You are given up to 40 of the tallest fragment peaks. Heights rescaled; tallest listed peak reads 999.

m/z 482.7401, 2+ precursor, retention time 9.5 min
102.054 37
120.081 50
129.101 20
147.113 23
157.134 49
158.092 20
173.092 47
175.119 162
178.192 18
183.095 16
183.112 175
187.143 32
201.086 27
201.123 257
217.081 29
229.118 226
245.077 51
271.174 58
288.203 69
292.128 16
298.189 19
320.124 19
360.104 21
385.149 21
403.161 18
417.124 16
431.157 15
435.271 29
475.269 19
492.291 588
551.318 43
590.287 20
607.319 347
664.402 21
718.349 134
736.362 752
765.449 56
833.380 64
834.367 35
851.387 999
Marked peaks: 175.119 = y1+ | 288.203 = y2+ | 435.271 = y3+ | 492.291 = y4+ | 607.319 = y5+ | 736.362 = y6+ | 851.387 = y7+ | 229.118 = b2+ | 158.092 = y1-NH3+ | 271.174 = y2-NH3+ | 475.269 = y4-NH3+ | 590.287 = y5-NH3+ | 718.349 = y6-H2O+ | 833.380 = y7-H2O+ | 834.367 = y7-NH3+ | 201.123 = a2+ | 217.081 = int. DE-CO | 245.077 = int. DE | 320.124 = int. DGF | 360.104 = int. DED | 417.124 = int. DEDG | 102.054 = Imm-E | 120.081 = Imm-F
Interpretation: LDEDGFLR
Estimated probability: 99%
PTMs: none; Elemental formula: C42H65N11O15; Matched intensity: 87%; Bonds covered: 7 of 7; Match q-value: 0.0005; Precursor neutral mass: 963.466 Da

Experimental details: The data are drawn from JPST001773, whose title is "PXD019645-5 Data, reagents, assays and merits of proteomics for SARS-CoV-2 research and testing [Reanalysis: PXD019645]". Cell lysate digested and fractionated offline (about 48 fractions); fractions analysed by LC-MS/MS on an Orbitrap Fusion Lumos, processed with MaxQuant. The proteins were cleaved with trypsin. Spectra were acquired on Orbitrap Fusion Lumos.